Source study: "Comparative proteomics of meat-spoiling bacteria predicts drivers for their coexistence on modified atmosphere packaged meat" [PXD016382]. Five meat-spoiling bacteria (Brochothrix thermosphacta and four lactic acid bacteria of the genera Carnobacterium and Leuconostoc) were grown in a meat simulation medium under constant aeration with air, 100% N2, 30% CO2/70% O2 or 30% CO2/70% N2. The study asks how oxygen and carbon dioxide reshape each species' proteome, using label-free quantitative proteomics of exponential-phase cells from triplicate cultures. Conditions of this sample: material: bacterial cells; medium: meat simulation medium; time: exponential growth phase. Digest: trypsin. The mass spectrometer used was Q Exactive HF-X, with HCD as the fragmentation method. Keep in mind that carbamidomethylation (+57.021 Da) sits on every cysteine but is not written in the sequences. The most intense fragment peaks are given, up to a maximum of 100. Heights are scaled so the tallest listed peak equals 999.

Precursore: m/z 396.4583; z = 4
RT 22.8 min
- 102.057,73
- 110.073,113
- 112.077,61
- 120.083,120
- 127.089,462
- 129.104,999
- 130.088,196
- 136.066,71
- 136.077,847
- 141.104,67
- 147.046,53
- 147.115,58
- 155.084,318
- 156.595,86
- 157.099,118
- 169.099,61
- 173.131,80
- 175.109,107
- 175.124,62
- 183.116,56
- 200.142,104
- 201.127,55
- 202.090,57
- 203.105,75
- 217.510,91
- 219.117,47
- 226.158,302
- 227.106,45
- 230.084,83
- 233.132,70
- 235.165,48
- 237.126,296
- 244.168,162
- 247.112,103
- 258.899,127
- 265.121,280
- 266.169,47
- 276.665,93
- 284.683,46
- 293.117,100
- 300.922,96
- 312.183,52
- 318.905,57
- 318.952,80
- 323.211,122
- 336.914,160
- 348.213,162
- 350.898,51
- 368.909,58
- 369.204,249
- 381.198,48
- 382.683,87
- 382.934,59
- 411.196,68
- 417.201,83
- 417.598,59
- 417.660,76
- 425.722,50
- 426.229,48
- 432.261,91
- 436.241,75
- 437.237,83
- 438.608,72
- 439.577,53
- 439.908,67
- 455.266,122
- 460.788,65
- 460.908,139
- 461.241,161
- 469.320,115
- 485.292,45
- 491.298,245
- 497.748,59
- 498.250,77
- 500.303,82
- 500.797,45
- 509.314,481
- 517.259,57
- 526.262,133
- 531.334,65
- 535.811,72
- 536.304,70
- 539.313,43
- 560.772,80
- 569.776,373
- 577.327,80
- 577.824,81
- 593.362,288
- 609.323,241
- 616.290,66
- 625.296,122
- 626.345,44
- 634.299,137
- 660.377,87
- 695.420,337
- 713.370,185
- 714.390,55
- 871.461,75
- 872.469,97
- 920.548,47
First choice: TTYM(ox)AKPNEVERK 0.99
Modifications: oxidation on M4
Elemental formula: C67H111N19O23S
Theoretical neutral mass: 1581.7821 Da
Precursor mass error: +13.9 ppm
Matched intensity: 28%
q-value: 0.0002
From protein: Large ribosomal subunit protein uL13 (rplM, A0AAW9JRP5)
Location: 3-15
Organism: Carnobacterium maltaromaticum
Observed mass: 1581.804 Da
Order taken from the database: A5-K6, P7-N8, E11-R12
Explained peaks: y1 (147.115); y3 (432.261); y4 (531.334); y4^2 (266.169); y5 (660.377); y7 (871.461); y7^2 (436.241); y9^2 (535.811); y10^2 (609.323); y11^3 (460.908); b2 (203.105); y1-H2O (129.104); y1-NH3 (130.088); y10-CH4SO^2 (577.327); a2 (175.109); imm(E) (102.057); imm(Y) (136.077); y11^3 iso1 (461.241); y10-CH4SO^2 iso1 (577.824)